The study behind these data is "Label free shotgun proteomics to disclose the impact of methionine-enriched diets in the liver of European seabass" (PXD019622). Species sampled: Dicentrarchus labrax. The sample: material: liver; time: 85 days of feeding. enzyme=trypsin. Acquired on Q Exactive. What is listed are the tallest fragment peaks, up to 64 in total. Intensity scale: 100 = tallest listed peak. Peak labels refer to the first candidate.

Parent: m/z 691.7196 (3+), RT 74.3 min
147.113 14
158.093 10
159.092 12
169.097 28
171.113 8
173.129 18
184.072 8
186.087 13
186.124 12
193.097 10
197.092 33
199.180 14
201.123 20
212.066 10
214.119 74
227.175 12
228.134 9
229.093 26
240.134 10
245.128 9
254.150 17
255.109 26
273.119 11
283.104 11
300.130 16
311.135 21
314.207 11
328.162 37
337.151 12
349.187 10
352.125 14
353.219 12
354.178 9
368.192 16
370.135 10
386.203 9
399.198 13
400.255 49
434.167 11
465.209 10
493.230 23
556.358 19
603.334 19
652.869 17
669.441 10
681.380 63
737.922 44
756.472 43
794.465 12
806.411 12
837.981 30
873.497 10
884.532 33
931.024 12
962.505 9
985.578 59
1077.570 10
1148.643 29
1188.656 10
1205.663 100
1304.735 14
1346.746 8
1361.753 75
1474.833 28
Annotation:
* 147.113 = y(1)
* 158.093 = int. NA-CO
* 171.113 = int. IG
* 173.129 = int. SL-CO
* 186.087 = int. NA
* 186.124 = a(2)
* 197.092 = b(2)-NH3
* 199.180 = int. LI-CO
* 201.123 = int. SL
* 214.119 = b(2)
* 227.175 = int. LI
* 229.093 = int. NN
* 254.150 = int. PGV
* 255.109 = int. NAS-H2O
* 273.119 = int. NAS
* 300.130 = int. NNA
* 311.135 = b(3)-NH3
* 314.207 = int. SLI
* 328.162 = b(3)
* 386.203 = int. NASL
* 399.198 = b(4)
* 400.255 = y(4)
* 556.358 = y(5)
* 603.334 = y(11)++
* 652.869 = y(12)++
* 669.441 = y(6)
* 681.380 = y(13)++
* 737.922 = y(14)++
* 756.472 = y(7)
* 794.465 = y(15)++
* 837.981 = y(16)++
* 873.497 = y(17)++
* 884.532 = y(8)
* 985.578 = y(9)
* 1148.643 = y(10)
* 1205.663 = y(11)
* 1304.735 = y(12)
* 1361.753 = y(13)
* 1474.833 = y(14)
Assignment: VNNASLIGVGYTQSLRPGVK [high]
Mods: none | Chemical formula: C91H153N27O28 | Calculated monoisotopic mass: 2072.1378 Da | Mass error: -0.4 ppm | Share of listed intensity explained: 78% | Bond coverage: 16 of 19 | Residues whose order the peaks leave open: V1-N2, P17-V19